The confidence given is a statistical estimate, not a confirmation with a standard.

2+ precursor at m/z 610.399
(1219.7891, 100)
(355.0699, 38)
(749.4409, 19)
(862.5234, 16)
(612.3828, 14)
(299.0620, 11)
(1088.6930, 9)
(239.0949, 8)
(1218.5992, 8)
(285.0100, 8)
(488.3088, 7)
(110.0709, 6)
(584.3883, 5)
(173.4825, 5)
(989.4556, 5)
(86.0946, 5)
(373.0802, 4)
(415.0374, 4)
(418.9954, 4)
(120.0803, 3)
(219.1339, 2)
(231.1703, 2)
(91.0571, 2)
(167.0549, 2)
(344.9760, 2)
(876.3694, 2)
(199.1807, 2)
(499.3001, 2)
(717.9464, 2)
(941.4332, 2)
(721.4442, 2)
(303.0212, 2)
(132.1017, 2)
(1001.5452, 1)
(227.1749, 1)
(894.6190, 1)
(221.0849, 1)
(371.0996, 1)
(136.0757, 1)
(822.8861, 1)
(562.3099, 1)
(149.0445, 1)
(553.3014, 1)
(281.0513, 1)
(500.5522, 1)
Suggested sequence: RLSAALHLLLL (0.99)
Modified residues: none; Chemical formula: C57H102N16O13; Monoisotopic mass: 1218.7812 Da; Cleavages seen: 6 of 10; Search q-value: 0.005; Protein: Golgi apparatus protein 1 (GLG1, Q92896); Protein's organism: Homo sapiens; Observed mass: 1218.783 Da; Stretches of unproven order: R1-A5
Ion assignments:
1219.79 prec
749.44 b_7
862.52 b_8
612.38 b_6
1088.69 b_10
488.31 b_9(2+)
110.07 imm H
584.39 a_6
86.09 imm L/I
499.30 b_5
721.44 a_7
132.10 y_1
227.17 y_2-H2O

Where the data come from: The sample was taken from Homo sapiens. Digestion: none; peptides measured without protease treatment. What were the spectra measured on? Orbitrap Fusion.